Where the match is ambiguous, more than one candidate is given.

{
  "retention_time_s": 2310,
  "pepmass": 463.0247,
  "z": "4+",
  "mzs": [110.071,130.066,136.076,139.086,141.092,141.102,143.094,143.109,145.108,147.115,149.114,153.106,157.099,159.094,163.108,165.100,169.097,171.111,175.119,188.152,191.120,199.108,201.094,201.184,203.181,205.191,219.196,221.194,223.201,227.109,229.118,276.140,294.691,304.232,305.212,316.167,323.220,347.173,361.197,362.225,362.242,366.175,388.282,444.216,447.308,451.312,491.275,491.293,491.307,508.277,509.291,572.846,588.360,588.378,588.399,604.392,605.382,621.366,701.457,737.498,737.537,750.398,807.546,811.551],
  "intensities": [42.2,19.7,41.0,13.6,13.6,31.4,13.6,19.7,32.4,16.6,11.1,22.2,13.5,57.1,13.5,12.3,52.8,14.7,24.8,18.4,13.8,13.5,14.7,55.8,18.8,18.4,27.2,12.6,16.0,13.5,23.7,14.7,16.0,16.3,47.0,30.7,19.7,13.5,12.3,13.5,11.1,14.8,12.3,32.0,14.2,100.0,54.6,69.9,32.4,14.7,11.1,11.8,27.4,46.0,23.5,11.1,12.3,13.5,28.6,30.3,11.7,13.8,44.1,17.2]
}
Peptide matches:
1. [iTRAQ8plex]-WITPAFQIHK[iTRAQ8plex] (98%)
Mods: an iTRAQ 8-plex tag on the N-terminus and an iTRAQ 8-plex tag on K10
Molecular formula: C75[13C]14H137N21[15N]2O19
Theoretical neutral mass: 1848.0871 Da
Error: -9.4 ppm
Bond coverage: 5 of 9
From protein: protein-tyrosine-phosphatase (DUSP12, A0ABI7X370)
Organism: Felis catus
Stretches of unproven order: I2-T3, P4-Q7
Interpreted peaks: imm H 110.07; imm W 159.09; y2^2 294.69; intact tag 305.21; PAF internal 316.17; AFQ internal 347.17; y1 451.31; b1 491.29; y7^2 572.85; y2 588.38; y3 701.46

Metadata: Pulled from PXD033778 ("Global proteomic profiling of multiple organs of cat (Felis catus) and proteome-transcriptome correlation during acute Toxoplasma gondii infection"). Species: Felis catus. Recorded for this sample: time: 7 days post-infection. Enzyme: trypsin. Source instrument: TripleTOF 5600.